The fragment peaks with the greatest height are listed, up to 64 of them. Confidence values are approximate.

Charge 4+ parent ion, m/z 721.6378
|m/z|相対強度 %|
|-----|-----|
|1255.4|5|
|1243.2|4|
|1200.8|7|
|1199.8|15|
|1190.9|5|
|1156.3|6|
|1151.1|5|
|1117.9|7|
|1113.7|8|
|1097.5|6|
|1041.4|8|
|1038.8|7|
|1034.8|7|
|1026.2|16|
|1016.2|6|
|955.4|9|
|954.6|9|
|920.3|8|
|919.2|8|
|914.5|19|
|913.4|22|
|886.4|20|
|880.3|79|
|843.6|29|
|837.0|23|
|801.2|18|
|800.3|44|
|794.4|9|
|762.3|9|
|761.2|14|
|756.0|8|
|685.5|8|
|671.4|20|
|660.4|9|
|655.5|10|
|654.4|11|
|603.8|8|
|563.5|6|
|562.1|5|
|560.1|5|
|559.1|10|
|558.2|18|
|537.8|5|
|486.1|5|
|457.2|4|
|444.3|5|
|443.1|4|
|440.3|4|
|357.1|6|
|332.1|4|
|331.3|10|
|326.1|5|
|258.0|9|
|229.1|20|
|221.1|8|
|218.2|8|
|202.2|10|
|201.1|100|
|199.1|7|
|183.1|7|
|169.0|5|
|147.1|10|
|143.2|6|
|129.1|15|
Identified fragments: 147.1 -> y1, 218.2 -> y2, 331.3 -> y3, 444.3 -> y4, 558.2 -> y6, 671.4 -> y7, 913.4 -> y9, 1113.7 -> y11, 1156.3 -> y21++, 1199.8 -> y22++, 229.1 -> b2, 357.1 -> b3, 486.1 -> b4, 886.4 -> b15++, 129.1 -> y1-H2O, 654.4 -> y7-NH3, 201.1 -> a2, 800.3 -> y8 or y22+++
Proposed peptide: DIQESDEEALRVKEQSILELGGLLAK
ID confidence: 99%
Mods: none | Calculated mass: 2882.5237 Da | Error: -0.6 ppm | Intensity explained: 42% | Precursor neutral mass: 2882.522 Da | Stretches of unproven order: D1-I2, D6-Q15, S16-I17, L18-E19

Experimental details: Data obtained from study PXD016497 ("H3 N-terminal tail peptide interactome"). Sample: Xenopus laevis. Recorded for this sample: material: egg extract; extract: biotinylated H3.3 N-terminal tail peptide pull-down, streptavidin beads. The proteins had been digested by trypsin. Acquisition: HCD on Orbitrap Fusion. Fragment m/z values are accurate only to about 0.5.